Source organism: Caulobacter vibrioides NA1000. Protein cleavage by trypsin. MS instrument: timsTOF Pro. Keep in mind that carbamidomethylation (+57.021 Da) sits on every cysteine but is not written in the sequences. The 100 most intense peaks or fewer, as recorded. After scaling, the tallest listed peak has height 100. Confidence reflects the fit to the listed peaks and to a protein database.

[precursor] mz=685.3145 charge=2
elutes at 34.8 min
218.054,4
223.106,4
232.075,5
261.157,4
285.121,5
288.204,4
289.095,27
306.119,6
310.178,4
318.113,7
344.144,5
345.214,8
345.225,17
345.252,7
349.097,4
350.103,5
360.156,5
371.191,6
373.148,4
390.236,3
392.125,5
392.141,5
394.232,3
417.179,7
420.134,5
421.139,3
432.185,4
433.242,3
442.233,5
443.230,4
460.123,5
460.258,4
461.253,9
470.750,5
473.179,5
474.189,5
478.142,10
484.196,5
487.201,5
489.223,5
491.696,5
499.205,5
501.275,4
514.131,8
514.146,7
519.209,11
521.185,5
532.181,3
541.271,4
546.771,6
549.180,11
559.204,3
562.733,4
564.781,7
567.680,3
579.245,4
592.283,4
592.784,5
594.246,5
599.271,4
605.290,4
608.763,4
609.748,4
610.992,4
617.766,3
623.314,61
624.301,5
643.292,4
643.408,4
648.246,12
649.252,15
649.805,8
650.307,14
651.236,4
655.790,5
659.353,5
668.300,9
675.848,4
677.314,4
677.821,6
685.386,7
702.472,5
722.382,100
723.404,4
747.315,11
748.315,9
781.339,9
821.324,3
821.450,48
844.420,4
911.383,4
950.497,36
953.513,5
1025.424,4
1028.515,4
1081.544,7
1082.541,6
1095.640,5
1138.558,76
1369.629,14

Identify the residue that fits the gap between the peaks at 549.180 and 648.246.
Gap 99.066: valine (V), residue mass 99.068.

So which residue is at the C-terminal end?
Arginine, R.

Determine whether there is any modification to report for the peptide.
None.

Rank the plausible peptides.
ACGMEVVYDGIR (very high, 99%)

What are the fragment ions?
- 288.204: y2
- 345.225: y3
- 460.258: y4
- 623.314: y5
- 722.382: y6
- 821.450: y7
- 950.497: y8
- 1081.544: y9
- 541.271: y9²⁺
- 1138.558: y10
- 649.805: y11²⁺
- 232.075: b2
- 289.095: b3
- 420.134: b4
- 549.180: b5
- 648.246: b6
- 747.315: b7
- 1025.424: b9
- 442.233: y4-H2O
- 443.230: y4-NH3
- 392.141: a4
- 521.185: a5
- 1369.629: precursor
- 318.113: int. GME
- 360.156: int. MEV
- 417.179: int. GMEV
- 478.142: int. CGME
- 748.315: b7 13C
- 1082.541: y9 13C

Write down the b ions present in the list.
b2, b3, b4, b5, b6, b7 and b9.

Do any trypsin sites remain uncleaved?
It has none.

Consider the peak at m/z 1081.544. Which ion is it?
m/z 1081.544 is due to y9, that is, the last 9 residues (MEVVYDGIR), charge 1+.

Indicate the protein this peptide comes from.
Methylmalonyl-CoA mutase MeaA-like protein (CCNA_03177, A0A0H3CCK3), residues 554 to 565.